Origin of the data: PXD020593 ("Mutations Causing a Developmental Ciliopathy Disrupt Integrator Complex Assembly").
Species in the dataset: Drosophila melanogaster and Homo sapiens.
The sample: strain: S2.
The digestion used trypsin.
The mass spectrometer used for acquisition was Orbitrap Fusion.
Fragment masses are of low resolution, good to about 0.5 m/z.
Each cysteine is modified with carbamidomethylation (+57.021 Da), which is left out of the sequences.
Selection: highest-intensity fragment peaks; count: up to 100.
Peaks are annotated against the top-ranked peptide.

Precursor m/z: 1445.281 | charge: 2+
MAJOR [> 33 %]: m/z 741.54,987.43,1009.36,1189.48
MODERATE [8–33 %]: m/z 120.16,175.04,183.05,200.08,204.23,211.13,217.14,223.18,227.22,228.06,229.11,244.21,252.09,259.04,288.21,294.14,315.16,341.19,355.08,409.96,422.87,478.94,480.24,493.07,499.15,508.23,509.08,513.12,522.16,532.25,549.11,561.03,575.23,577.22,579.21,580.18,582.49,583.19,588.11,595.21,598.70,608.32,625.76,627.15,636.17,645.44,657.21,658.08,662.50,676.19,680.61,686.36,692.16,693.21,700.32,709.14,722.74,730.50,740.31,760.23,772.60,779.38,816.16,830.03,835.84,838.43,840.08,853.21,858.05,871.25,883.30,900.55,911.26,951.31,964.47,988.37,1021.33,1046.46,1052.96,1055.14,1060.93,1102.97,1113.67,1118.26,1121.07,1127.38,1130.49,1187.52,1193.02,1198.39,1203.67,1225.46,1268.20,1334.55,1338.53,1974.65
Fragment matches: 175.04 -> y1 | 200.08 -> a2 | 211.13 -> b2-NH3 | 228.06 -> b2 | 259.04 -> y2-NH3 | 341.19 -> b3 | 575.23 -> y5 | 608.32 -> b6-NH3 | 676.19 -> y6 | 883.30 -> b8-H2O | 987.43 -> y9 | 988.37 -> y9 M+1 | 1187.52 -> b11 | 1189.48 -> y11
Best match: NLILGNFETGQSVLTLTTPTLTPTTTR (prob. 0.90)
Molecular formula: C127H213N33O43
Monoisotopic mass: 2888.5495 Da
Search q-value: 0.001
Order not fixed by the main ion series: N1-L2, L4-Q11, S12-L16, P19-L21, P23-T26